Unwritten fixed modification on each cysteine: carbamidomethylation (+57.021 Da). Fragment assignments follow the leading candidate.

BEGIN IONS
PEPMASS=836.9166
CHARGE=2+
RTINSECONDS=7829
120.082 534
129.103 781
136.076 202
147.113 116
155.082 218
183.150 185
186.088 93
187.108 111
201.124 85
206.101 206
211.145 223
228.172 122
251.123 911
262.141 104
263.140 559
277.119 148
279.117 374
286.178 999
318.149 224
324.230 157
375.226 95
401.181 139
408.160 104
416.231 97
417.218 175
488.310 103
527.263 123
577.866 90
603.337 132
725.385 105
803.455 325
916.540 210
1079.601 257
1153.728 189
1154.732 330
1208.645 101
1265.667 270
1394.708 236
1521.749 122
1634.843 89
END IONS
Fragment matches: y1 +K = 147.113, y2 +D = 262.141, y3 +L = 375.226, y4 +L = 488.310, y5 +D = 603.337, y7 +SL = 803.455, y8 +L = 916.540, y9 +Y = 1079.601, y10 +E = 1208.645, y11 +G = 1265.667, y12 +E = 1394.708, b2 +MF = 279.117, b3 +E = 408.160, y1-H2O = 129.103, a2 = 251.123, int. LS = 201.124, int. FE = 277.119, imm F = 120.082, imm Y = 136.076
Peptide matches:
1) MFEGEYLSLDLLDK: very strong, 99%
Modifications: none
Chemical formula: C76H117N15O25S
Precursor mass error: +7.2 ppm
Protein: protein-ribulosamine 3-kinase (NEMVEDRAFT_v1g166358, A7S4K9)
Taxon: Nematostella vectensis
Order not shown by the fragments: M1-F2, S8-L9

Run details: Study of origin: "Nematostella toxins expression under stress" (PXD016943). Species of origin: Nematostella vectensis. Experimental condition: material: whole polyps (3 females pooled); strain: North Carolina population; treatment: control (20 °C, normal conditions). Digestion of the proteins employed trypsin. How were the spectra acquired? On Q Exactive, using HCD.